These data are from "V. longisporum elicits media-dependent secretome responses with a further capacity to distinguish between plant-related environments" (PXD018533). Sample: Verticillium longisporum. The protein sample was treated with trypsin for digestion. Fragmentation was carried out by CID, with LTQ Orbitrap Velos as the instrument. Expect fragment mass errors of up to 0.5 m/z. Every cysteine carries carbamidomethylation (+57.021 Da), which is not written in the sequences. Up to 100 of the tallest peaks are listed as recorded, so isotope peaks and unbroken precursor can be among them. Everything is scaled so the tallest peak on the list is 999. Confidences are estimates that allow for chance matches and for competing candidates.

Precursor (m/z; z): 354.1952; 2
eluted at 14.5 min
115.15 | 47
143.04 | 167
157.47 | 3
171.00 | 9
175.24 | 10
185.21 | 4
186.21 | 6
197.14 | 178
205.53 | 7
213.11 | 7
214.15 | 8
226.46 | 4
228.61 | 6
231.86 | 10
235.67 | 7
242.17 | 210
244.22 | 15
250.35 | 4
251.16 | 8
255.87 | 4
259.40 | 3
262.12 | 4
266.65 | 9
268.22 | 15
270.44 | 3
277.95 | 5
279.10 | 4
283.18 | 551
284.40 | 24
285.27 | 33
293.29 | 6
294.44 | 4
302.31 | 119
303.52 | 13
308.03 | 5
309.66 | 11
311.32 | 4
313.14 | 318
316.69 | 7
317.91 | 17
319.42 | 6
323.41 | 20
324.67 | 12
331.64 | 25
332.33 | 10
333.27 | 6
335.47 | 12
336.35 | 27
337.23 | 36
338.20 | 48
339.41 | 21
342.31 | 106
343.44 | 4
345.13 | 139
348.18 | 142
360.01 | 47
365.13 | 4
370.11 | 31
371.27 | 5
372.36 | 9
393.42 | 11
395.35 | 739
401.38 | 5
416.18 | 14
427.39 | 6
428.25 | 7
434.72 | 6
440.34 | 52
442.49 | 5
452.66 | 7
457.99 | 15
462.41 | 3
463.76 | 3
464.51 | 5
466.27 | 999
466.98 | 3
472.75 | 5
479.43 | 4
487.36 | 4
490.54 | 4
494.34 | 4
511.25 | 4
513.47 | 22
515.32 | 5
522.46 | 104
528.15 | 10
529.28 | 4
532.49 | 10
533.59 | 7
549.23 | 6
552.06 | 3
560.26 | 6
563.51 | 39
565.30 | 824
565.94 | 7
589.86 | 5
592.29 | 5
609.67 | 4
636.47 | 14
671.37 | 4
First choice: AAVAGYR
Est. probability: 99%
Modifications: none
Elemental formula: C31H50N10O9
Precursor error: -0.5 ppm
Intensity explained: 76%
Neutral mass: 706.376 Da
Annotation:
mz,ion
115.15,a2
143.04,b2
242.17,b3
283.18,y5²⁺
285.27,a4
313.14,b4
338.20,y2
342.31,a5
345.13,parent-H2O²⁺
370.11,b5
371.27,b5+i
395.35,y3
466.27,y4
565.30,y5